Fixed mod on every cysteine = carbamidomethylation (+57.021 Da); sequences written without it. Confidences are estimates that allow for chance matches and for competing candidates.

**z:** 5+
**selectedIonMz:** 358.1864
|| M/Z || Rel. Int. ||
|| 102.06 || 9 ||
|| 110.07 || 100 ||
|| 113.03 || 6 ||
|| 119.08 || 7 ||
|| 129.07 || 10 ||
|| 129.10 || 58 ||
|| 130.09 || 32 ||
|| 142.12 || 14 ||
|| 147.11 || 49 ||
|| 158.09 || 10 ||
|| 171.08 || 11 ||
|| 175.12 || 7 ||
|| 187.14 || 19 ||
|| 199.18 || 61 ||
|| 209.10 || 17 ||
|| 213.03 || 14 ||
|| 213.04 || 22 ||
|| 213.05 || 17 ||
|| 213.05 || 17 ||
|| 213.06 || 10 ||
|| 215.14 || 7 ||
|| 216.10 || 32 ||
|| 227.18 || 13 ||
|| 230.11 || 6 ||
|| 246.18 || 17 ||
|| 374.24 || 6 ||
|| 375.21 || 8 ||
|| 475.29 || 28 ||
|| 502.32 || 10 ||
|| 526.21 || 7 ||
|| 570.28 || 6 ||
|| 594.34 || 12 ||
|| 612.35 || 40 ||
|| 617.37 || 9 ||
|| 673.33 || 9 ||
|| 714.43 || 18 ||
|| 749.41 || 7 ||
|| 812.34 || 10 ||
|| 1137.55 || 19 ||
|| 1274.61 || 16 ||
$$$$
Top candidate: LLTNAHCVEHHTQVK 99%
Modifications: only the fixed ones | Error: +0.7 ppm | Bond coverage: 10 of 14
Peak identities: 102.06: Imm-E | 110.07: Imm-H | 129.10: y1-H2O | 130.09: y1-NH3 | 147.11: y1 | 187.14: internal LT-CO | 199.18: a2 | 209.10: internal AH | 215.14: internal LT | 216.10: internal TN | 227.18: b2 | 230.11: internal TQ | 246.18: y2 | 374.24: y3 | 375.21: y6^2 | 475.29: y4 | 526.21: internal HCVE | 594.34: y5-H2O | 612.35: y5 | 673.33: y11^2 | 749.41: y6 | 1137.55: y9 | 1274.61: y10

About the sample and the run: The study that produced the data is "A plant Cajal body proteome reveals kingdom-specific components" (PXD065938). The sample material stems from Nicotiana benthamiana. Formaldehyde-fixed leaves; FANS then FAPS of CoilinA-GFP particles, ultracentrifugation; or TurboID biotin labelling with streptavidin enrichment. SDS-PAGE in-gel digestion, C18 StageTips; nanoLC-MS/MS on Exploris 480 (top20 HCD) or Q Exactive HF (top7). Recorded for this sample: material: leaf; extract: streptavidin-enriched biotinylated proteins; treatment: biotin labelling; method: Q Exactive HF, top7; pooled peak list. For digestion, trypsin was used. Fragment peaks have been charge-reduced to 1+ wherever their charge could be determined.